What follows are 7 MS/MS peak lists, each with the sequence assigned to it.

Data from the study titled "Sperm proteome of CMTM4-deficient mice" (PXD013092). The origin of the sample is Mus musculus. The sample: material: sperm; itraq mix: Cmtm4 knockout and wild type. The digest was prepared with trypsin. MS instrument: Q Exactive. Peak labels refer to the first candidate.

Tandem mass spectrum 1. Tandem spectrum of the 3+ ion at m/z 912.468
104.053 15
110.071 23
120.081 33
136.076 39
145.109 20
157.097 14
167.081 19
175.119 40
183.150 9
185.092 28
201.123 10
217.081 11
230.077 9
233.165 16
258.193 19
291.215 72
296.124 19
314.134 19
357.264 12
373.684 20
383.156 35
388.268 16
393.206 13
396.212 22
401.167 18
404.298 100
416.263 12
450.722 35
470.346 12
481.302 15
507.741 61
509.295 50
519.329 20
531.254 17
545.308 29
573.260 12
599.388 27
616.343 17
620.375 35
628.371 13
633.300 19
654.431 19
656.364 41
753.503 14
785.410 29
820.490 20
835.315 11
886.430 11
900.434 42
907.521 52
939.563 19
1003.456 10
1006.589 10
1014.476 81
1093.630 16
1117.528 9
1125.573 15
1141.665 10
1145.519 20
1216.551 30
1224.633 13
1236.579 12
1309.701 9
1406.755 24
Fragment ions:
y1: 291.215
y2: 404.298
y3: 519.329
y4: 620.375
y6: 820.490
y7: 907.521
y8: 1006.589
y9: 1093.630
y11: 1309.701
y12: 1406.755
b2: 396.212
b3: 509.295
b4: 656.364
b5: 785.410
b5^2: 393.206
b6: 900.434
b6^2: 450.722
b7: 1014.476
b7^2: 507.741
b8: 1145.519
b8^2: 573.260
b9: 1216.551
a3: 481.302
a4: 628.371
a8: 1117.528
int PS-CO: 157.097
int PS-H2O: 167.081
int PS: 185.092
int SL: 201.123
int SE: 217.081
int DN: 230.077
int PSE-H2O: 296.124
int PSE: 314.134
int PSES: 401.167
imm M: 104.053
imm H: 110.071
imm F: 120.081
intact tag: 145.109
Proposed peptides:
#1 (+144.10)-HNLFEDNMALPSESVSSLTDLK(+144.10): 0.99
Calculated mass: 2734.3727 Da
From protein: Protein Niban 1 (Niban1, Q3UW53)
Observed mass: 2734.382 Da

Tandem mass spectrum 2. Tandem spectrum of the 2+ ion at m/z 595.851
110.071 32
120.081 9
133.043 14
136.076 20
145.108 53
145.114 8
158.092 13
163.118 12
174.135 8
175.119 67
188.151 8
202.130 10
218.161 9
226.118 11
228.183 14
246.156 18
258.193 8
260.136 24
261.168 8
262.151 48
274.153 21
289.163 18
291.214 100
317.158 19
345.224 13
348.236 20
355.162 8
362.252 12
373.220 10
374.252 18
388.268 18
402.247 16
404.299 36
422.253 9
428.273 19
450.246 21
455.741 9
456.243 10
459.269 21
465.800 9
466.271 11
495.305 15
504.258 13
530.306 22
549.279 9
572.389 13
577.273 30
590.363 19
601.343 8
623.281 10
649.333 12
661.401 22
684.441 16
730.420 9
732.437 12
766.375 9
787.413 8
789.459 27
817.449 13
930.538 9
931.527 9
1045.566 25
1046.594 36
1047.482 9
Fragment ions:
y1: 291.214
y2: 404.299
y4: 590.363
y5: 661.401
y6: 732.437
y7: 789.459
b1: 202.130
b2: 289.163
b3: 402.247
b4: 459.269
b5: 530.306
b6: 601.343
b8: 787.413
a1: 174.135
a2: 261.168
a3: 374.252
intact tag: 145.108
Proposed peptides:
#1 (+144.10)-GSLGAAGELK(+144.10): 0.99
Calculated mass: 1189.6910 Da
From protein: AHNAK nucleoprotein (Ahnak, E9Q616)
Observed mass: 1189.687 Da

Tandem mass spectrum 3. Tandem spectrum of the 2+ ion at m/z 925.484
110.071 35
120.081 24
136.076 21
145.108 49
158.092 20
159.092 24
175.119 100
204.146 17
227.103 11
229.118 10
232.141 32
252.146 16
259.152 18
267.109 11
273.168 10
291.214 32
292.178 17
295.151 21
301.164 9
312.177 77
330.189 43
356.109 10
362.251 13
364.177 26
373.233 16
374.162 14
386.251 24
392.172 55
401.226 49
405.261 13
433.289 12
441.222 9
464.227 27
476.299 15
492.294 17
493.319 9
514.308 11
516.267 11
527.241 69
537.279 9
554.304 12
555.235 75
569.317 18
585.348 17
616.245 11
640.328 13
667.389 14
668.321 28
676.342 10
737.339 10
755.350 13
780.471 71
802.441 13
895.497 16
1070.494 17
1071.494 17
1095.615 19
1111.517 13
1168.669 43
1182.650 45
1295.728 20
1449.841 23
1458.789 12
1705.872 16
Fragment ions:
y1: 175.119
y2: 312.177
y3: 441.222
y4: 554.304
y5: 667.389
y6: 780.471
y7: 895.497
y9: 1095.615
y10: 1182.650
y11: 1295.728
y12: 1458.789
b1: 232.141
b2: 392.172
b3: 555.235
b4: 668.321
b5: 755.350
b8: 1070.494
y1-NH3: 158.092
y2-NH3: 295.151
y4-NH3: 537.279
b2-H2O: 374.162
b5-H2O: 737.339
a1: 204.146
a2: 364.177
a3: 527.241
a4: 640.328
int LD: 229.118
int EH: 267.109
imm H: 110.071
imm Y: 136.076
intact tag: 145.108
b8 isotope: 1071.494
Proposed peptides:
#1 (+144.10)-SC(+57.02)YLSSLDLLLEHR: 0.99
Calculated mass: 1848.9526 Da
From protein: ADP-ribose glycohydrolase MACROD1 (Macrod1, Q922B1)
Observed mass: 1848.953 Da

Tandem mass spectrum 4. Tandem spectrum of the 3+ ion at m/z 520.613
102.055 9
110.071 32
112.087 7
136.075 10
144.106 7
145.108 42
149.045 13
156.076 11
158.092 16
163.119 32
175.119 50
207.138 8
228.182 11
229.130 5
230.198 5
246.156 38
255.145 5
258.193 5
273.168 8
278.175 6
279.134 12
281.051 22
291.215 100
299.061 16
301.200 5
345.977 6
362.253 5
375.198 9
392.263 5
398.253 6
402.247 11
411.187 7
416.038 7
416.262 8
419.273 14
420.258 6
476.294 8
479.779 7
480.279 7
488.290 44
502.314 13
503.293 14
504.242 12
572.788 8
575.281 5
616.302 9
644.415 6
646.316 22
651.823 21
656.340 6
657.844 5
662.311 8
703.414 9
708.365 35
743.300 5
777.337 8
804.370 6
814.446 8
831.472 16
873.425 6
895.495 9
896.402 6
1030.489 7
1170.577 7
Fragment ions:
y1: 175.119
y2: 246.156
y3: 375.198
y6: 646.316
y11^2: 572.788
y12^2: 616.302
y13^2: 651.823
b1: 258.193
b3: 416.262
b12^2: 657.844
y1-NH3: 158.092
y2-NH3: 229.130
y10-NH3: 1030.489
b3-H2O: 398.253
a1: 230.198
imm E: 102.055
imm R-NH3: 112.087
intact tag: 145.108
Proposed peptides:
#1 (+144.10)-LASPGTSRPSSEAR: 0.99
Calculated mass: 1558.8185 Da
From protein: Thioredoxin reductase 3 (Txnrd3, Q99MD6)
Observed mass: 1558.817 Da

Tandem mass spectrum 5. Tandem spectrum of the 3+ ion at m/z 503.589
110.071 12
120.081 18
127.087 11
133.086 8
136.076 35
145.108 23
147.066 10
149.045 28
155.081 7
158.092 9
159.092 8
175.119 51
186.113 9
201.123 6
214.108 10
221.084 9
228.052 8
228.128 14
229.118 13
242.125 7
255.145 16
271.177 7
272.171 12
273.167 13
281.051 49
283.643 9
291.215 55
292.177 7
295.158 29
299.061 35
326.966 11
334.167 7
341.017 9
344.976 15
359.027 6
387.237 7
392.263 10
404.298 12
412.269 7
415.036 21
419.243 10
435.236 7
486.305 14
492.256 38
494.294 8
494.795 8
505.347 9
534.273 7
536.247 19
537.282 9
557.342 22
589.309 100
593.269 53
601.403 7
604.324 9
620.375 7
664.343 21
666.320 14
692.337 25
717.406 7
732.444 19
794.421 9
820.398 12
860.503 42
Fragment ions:
y1: 175.119
y2: 272.171
y3: 435.236
y4: 492.256
y5: 589.309
y5^2: 295.158
b1: 292.177
b3: 536.247
b4: 593.269
b5: 692.337
y1-NH3: 158.092
y2-NH3: 255.145
a5: 664.343
imm F: 120.081
imm Y: 136.076
intact tag: 145.108
Proposed peptides:
#1 (+144.10)-FEDGVLDPGYPR: 0.99
Calculated mass: 1507.7429 Da
From protein: Vitronectin (Vtn, P29788)
Observed mass: 1507.745 Da

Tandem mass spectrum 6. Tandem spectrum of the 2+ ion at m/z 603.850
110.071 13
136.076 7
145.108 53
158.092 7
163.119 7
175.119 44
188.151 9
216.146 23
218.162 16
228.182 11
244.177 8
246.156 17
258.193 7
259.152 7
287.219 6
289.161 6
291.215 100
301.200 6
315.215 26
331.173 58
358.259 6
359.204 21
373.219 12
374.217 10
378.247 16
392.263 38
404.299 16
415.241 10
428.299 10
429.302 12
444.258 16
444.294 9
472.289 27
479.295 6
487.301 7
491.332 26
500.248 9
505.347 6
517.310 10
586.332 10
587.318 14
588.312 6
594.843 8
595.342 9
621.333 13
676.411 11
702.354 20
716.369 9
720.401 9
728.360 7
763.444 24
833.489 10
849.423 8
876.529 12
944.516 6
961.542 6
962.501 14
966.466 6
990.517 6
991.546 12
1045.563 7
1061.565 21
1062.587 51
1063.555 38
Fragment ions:
y1: 291.215
y2: 392.263
y3: 505.347
y5: 676.411
y6: 763.444
y7: 876.529
y8: 991.546
b1: 216.146
b2: 331.173
b3: 444.258
b5: 588.312
b6: 702.354
y6-H2O^2: 373.219
a1: 188.151
parent-H2O^2: 594.843
parent-NH3^2: 595.342
intact tag: 145.108
Proposed peptides:
#1 (+144.10)-ADISGNITK(+144.10): 0.99
Calculated mass: 1205.6859 Da
From protein: Glycolipid transfer protein (Gltp, Q9JL62)
Observed mass: 1205.685 Da

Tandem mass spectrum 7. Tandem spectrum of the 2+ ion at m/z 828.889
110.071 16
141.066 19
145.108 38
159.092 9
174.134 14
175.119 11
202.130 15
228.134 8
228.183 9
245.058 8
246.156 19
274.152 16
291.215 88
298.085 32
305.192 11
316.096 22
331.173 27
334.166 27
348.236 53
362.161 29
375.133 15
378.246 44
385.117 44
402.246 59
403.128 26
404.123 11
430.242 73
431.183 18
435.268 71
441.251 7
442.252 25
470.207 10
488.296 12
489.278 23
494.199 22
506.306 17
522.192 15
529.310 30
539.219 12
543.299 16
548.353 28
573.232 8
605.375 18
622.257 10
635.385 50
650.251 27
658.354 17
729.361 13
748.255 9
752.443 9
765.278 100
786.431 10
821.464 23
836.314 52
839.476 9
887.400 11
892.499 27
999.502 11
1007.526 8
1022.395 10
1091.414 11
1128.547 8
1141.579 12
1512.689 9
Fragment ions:
y1: 291.215
y2: 348.236
y3: 435.268
y4: 548.353
y5: 635.385
y6: 821.464
y7: 892.499
y8: 1007.526
b1: 202.130
b2: 362.161
b3: 522.192
b4: 650.251
b5: 765.278
b6: 836.314
b7: 1022.395
b5-NH3: 748.255
b8-H2O: 1091.414
a1: 174.134
a2: 334.166
a3: 494.199
a4: 622.257
int C(+57.02)QD: 404.123
imm W: 159.092
intact tag: 145.108
Proposed peptides:
#1 (+144.10)-GC(+57.02)C(+57.02)QDAWSLSGK(+144.10): 0.99
Calculated mass: 1655.7639 Da
From protein: Ran guanine nucleotide release factor (Rangrf, Q9JIB0)
Observed mass: 1655.763 Da